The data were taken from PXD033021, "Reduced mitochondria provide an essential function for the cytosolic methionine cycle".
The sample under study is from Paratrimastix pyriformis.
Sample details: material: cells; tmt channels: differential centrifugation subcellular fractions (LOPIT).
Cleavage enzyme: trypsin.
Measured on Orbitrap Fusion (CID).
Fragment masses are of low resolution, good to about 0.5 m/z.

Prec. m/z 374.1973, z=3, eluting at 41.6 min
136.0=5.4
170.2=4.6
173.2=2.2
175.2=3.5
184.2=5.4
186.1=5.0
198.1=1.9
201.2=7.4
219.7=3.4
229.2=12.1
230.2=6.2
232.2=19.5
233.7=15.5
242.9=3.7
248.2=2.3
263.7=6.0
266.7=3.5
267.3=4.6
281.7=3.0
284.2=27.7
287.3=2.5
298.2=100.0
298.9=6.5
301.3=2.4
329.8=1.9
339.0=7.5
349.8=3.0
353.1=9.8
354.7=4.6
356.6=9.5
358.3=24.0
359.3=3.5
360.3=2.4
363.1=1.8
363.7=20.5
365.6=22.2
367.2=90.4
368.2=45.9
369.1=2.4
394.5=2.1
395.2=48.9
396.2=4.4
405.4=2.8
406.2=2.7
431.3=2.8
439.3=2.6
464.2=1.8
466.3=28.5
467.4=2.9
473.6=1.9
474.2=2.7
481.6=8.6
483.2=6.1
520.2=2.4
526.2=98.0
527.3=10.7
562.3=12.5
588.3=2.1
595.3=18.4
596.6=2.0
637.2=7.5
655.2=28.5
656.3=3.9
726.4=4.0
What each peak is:
- 175.2: y1 +R
- 232.2: y2 +G
- 395.2: y3 +Y
- 526.2: y4 +M
- 263.7: y4++
- 655.2: y5 +E
- 367.2: b1 +(+229.16)-H
- 466.3: b2 +V
- 233.7: b2++
- 595.3: b3 +E
- 298.2: b3++
- 726.4: b4 +M
- 363.7: b4++
- 136.0: imm Y
- 396.2: y3 13C
- 467.4: b2 13C
- 527.3: y4 13C
- 656.3: y5 13C
ID: (+229.16)-HVEMYGR - almost certain, 99%
Molecular formula: C46[13C]4H78N13[15N]O13S
Calculated mass: 1119.5698 Da
Precursor mass error: +0.2 ppm
Backbone bonds with an ion: 6 of 6
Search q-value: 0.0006
From protein: Transaldolase (PAPYR_925, A0ABQ8UW30)
Taxon: Paratrimastix pyriformis
Observed mass: 1119.570 Da